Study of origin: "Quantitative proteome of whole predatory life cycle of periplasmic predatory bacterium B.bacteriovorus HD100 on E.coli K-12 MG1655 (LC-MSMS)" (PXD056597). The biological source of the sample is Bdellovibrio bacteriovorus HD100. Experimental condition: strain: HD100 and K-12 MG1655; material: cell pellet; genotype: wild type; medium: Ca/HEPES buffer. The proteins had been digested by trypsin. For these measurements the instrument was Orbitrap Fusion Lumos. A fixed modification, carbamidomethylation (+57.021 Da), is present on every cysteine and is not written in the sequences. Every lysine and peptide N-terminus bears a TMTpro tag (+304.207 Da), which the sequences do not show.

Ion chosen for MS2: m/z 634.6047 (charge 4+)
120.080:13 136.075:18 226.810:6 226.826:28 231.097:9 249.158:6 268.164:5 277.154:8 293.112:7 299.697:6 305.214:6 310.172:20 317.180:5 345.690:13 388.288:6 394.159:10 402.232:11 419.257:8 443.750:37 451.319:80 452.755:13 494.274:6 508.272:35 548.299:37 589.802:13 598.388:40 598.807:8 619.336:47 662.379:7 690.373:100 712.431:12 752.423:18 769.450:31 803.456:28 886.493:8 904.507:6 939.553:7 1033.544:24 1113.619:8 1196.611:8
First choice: NEAALTEYLLSSGLGNFK
Est. probability: 0.99
Theoretical neutral mass: 2534.3877 Da
Backbone bonds with an ion: 14 of 17
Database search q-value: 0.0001
Protein match: DNA gyrase subunit B (gyrB, Q6MRR8)
Taxon: Bdellovibrio bacteriovorus
Neutral mass: 2534.390 Da
Residues whose order the peaks leave open: G13-L14
Assigned peaks: 120.080 [imm. F], 136.075 [imm. Y], 231.097 [internal TE], 249.158 [internal YL-CO], 277.154 [internal YL], 293.112 [internal EY], 299.697 [y2++], 305.214 [cleaved tag], 394.159 [internal TEY], 419.257 [b1+], 451.319 [y1+], 548.299 [b2+], 598.388 [y2+], 619.336 [b3+], 662.379 [a4+], 690.373 [b4+], 712.431 [y3+], 752.423 [y4-NH3+], 769.450 [y4+], 803.456 [b5+], 886.493 [b6-H2O+], 904.507 [b6+], 939.553 [y6+], 1033.544 [b7+], 1113.619 [y8+], 1196.611 [b8+]